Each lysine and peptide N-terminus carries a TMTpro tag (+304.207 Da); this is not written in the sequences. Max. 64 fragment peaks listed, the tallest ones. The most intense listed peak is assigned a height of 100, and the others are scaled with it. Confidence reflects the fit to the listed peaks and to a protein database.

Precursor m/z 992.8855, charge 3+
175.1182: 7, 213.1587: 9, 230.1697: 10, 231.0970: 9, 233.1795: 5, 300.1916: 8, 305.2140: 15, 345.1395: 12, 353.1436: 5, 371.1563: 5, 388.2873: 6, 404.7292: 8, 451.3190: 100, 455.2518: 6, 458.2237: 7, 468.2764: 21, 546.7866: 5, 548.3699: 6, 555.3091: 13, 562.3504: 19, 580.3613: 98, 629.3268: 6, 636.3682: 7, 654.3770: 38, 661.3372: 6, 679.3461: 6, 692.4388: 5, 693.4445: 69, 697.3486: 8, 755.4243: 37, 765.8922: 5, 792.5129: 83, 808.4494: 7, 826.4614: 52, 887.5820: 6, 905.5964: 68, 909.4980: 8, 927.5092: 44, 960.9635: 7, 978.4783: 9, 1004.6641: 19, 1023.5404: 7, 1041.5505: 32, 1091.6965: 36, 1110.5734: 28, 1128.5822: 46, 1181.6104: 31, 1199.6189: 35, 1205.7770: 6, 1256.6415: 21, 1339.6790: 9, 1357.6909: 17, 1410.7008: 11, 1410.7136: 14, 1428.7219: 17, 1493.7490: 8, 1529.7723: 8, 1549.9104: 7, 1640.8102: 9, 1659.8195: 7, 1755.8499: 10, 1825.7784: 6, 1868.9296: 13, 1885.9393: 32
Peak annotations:
* 451.3190 = y1
* 580.3613 = y2
* 792.5129 = y4
* 693.4445 = y3
* 905.5964 = y5
* 826.4614 = b5
* 1128.5822 = b8
* 927.5092 = b6
* 654.3770 = b3
* 755.4243 = b4
* 1091.6965 = y7
* 1199.6189 = b9
* 1885.9393 = b16
* 1041.5505 = b7
* 1181.6104 = b9-H2O
* 1110.5734 = b8-H2O
* 1256.6415 = b10
* 468.2764 = b1
* 562.3504 = y2-H2O
* 1004.6641 = y6
* 1357.6909 = b11
* 1428.7219 = b12
* 305.2140 = cleaved tag
* 1410.7136 = b12-H2O
* 1868.9296 = b16-NH3
* 555.3091 = b2
* 345.1395 = int(TEN)
* 1640.8102 = b14-H2O
* 213.1587 = int(VI)
* 231.0970 = int(TE)
* 1339.6790 = b11-H2O
* 1529.7723 = b13
* 909.4980 = b6-H2O
* 300.1916 = int(LSV)
* 808.4494 = b5-H2O
* 636.3682 = b3-H2O
* 458.2237 = int(TENL)
* 1023.5404 = b7-H2O
* 887.5820 = y5-H2O
Sequences that fit:
- YSVTATNSAGTATENLSVIVLEK | 99%
Modified residues: only the fixed ones
Chemical formula: C118[13C]14H220N28[15N]4O44
Calculated mass: 2975.6312 Da
Precursor mass error: +1.2 ppm
Bond coverage: 20 of 22
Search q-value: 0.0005
Neutral mass: 2975.635 Da
Stretches of unproven order: E14-L16

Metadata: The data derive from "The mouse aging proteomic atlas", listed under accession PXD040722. The material is from Mus musculus. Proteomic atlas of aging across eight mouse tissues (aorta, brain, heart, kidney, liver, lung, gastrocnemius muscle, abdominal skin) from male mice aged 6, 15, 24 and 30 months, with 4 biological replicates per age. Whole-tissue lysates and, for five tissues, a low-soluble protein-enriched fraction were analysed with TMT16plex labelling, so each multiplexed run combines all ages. Recorded for this sample: strain: C57BL/6J; genotype: wild type; mixed in run: ages 6, 15, 24 and 30 months. Peptides were generated by digestion with trypsin. MS used: Orbitrap Fusion Lumos.